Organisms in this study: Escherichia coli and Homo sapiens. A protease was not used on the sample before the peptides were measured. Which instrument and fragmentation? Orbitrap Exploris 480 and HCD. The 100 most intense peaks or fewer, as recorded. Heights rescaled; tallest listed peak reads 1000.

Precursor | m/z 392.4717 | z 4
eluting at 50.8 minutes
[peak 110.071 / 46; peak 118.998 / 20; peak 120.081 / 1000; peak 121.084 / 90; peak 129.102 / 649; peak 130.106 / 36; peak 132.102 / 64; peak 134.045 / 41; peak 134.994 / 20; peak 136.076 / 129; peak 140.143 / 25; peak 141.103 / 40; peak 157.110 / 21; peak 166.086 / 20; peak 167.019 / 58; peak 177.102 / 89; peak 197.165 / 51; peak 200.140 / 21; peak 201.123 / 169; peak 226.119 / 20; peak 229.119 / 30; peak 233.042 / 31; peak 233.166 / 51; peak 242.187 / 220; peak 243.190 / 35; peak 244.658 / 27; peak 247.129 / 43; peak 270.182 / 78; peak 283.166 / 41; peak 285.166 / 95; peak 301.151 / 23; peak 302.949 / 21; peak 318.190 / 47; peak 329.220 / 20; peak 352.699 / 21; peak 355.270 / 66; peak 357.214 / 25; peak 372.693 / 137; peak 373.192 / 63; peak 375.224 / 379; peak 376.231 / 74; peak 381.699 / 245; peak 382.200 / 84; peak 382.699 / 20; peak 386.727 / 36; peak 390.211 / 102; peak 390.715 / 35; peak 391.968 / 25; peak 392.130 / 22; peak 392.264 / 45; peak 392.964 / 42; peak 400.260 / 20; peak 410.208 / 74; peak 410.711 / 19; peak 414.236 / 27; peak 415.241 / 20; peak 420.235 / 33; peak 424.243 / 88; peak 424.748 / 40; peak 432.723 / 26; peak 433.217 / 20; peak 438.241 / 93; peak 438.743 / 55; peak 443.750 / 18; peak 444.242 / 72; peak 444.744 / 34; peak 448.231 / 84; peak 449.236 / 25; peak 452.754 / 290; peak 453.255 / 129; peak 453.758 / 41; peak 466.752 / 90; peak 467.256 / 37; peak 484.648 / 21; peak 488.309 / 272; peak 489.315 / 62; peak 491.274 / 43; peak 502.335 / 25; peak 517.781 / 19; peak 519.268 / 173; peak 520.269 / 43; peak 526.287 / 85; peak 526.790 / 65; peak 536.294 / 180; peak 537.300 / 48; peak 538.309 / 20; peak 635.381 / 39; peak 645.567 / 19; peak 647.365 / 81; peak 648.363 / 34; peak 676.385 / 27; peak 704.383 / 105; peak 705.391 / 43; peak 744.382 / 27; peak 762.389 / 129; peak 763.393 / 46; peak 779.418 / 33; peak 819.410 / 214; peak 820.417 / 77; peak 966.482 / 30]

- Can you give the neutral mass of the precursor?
  The m/z less the proton mass (1.00728), all multiplied by 4, is 1565.858 Da.

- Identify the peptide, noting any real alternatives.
  RQYAKDIGFIKLD 99%

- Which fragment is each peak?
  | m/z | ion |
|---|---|
| 134.045 | y1 |
| 247.129 | y2 |
| 375.224 | y3 |
| 488.309 | y4 |
| 244.658 | y4²⁺ |
| 635.381 | y5 |
| 318.190 | y5²⁺ |
| 285.166 | b2 |
| 448.231 | b3 |
| 519.268 | b4 |
| 647.365 | b5 |
| 762.389 | b6 |
| 381.699 | b6²⁺ |
| 438.241 | b7²⁺ |
| 466.752 | b8²⁺ |
| 229.119 | y2-H2O |
| 357.214 | y3-H2O |
| 744.382 | b6-H2O |
| 372.693 | b6-H2O²⁺ |
| 420.235 | a3 |
| 491.274 | a4 |
| 200.140 | internal AK |
| 242.187 | internal IK |
| 355.270 | internal IKL |
| 414.236 | internal KDIG |
| 120.081 | immonium F |
| 136.076 | immonium Y |
| 121.084 | immonium F iso1 |
| 243.190 | internal IK iso1 |
| 373.192 | b6-H2O²⁺ iso1 |
| 376.231 | y3 iso1 |
| 382.200 | b6²⁺ iso1 |
| 382.699 | b6²⁺ iso2 |
| 438.743 | b7²⁺ iso1 |
| 449.236 | b3 iso1 |
| 467.256 | b8²⁺ iso1 |
| 489.315 | y4 iso1 |
| 520.269 | b4 iso1 |
| 648.363 | b5 iso1 |
| 763.393 | b6 iso1 |

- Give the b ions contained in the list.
  b2, b3, b4, b5, b6, b7 and b8.

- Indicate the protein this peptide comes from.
  Small ribosomal subunit protein uS14 (RPS29, P62273, Homo sapiens), residues 44 to 56.

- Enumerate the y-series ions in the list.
  y1, y2, y3, y4 and y5.

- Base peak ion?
  The peak at m/z 120.081 is the ion immonium F, which here means the immonium ion of phenylalanine.